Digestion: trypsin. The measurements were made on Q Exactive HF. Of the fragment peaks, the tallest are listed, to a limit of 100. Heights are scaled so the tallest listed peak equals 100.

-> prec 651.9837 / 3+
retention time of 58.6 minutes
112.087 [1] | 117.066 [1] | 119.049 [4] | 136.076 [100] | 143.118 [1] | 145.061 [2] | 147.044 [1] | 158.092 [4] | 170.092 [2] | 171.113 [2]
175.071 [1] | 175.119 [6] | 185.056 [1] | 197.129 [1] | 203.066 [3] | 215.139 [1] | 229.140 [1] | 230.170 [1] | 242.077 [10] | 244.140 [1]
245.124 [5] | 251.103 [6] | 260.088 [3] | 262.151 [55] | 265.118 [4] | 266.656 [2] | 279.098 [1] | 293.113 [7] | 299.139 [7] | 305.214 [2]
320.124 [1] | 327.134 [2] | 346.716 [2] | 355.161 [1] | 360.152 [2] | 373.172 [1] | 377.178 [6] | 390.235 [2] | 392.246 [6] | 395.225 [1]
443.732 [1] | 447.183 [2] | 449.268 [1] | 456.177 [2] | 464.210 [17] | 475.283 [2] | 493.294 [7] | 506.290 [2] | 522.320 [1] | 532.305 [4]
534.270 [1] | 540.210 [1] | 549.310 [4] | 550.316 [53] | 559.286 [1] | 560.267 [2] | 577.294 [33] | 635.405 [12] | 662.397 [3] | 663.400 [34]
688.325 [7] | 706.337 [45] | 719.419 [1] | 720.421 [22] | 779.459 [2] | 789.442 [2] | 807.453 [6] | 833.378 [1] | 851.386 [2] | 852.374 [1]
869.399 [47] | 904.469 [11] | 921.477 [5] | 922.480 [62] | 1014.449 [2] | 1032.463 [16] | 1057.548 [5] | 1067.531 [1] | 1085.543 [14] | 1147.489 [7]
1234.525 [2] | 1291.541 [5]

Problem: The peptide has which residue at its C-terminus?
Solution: It is arginine (R).

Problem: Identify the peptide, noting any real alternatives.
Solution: [TMTpro]-STGLGSDYYELSDSR (confidence 99%)

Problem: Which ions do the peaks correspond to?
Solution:
175.119 → y1
262.151 → y2
377.178 → y3
464.210 → y4
577.294 → y5
706.337 → y6
869.399 → y7
1032.463 → y8
1147.489 → y9
1234.525 → y10
1291.541 → y11
392.246 → b1
493.294 → b2
550.316 → b3
663.400 → b4
720.421 → b5
807.453 → b6
922.480 → b7
1085.543 → b8
158.092 → y1-17
244.140 → y2-18
245.124 → y2-17
360.152 → y3-17
447.183 → y4-17
559.286 → y5-18
560.267 → y5-17
688.325 → y6-18
851.386 → y7-18
852.374 → y7-17
1014.449 → y8-18
475.283 → b2-18
532.305 → b3-18
789.442 → b6-18
904.469 → b7-18
1067.531 → b8-18
522.320 → a3
635.405 → a4
779.459 → a6
1057.548 → a8
117.066 → int GS-28
143.118 → int GL-28
145.061 → int GS
171.113 → int GL
175.071 → int SD-28
185.056 → int SD-18
203.066 → int SD
242.077 → int GSD-18
251.103 → int DY-28
260.088 → int GSD
265.118 → int YE-28
279.098 → int DY
293.113 → int YE
299.139 → int YY-28
327.134 → int YY
373.172 → int LGSD
456.177 → int YYE
112.087 → imm. R-17
136.076 → imm. Y
305.214 → tag ion

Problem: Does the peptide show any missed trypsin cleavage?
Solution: Missed sites: 0.